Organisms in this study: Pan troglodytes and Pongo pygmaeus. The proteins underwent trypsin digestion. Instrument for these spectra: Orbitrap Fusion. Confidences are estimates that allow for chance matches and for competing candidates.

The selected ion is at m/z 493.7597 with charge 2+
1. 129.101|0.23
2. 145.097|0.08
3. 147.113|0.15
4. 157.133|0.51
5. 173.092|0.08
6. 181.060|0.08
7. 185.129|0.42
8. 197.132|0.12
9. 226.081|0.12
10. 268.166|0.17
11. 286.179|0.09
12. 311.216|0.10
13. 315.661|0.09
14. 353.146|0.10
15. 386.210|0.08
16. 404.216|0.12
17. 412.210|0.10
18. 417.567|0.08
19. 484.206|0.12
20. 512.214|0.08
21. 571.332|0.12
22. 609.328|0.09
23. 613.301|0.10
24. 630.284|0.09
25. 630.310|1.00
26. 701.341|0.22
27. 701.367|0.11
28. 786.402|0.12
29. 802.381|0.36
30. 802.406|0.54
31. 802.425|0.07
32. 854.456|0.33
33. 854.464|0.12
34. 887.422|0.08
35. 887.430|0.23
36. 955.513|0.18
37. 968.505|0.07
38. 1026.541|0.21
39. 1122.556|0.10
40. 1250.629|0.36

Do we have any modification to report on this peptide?
No modifications to list.

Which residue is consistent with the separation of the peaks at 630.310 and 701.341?
The spacing comes out at 71.031. That corresponds to alanine (A), residue mass 71.037.

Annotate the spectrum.
129.10 is y1-H2O+, 145.10 is int(TA-CO), 147.11 is y1+, 157.13 is a2+, 173.09 is int(TA), 185.13 is b2+, 268.17 is b3-H2O+, 286.18 is b3+, 315.66 is y5++, 386.21 is y3-H2O+, 404.22 is y3+, 484.21 is int(PEEQ), 630.31 is y5+, 701.34 is y6+, 802.41 is y7+

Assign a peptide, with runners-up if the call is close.
#1 ALTAPEEQK, probability 0.99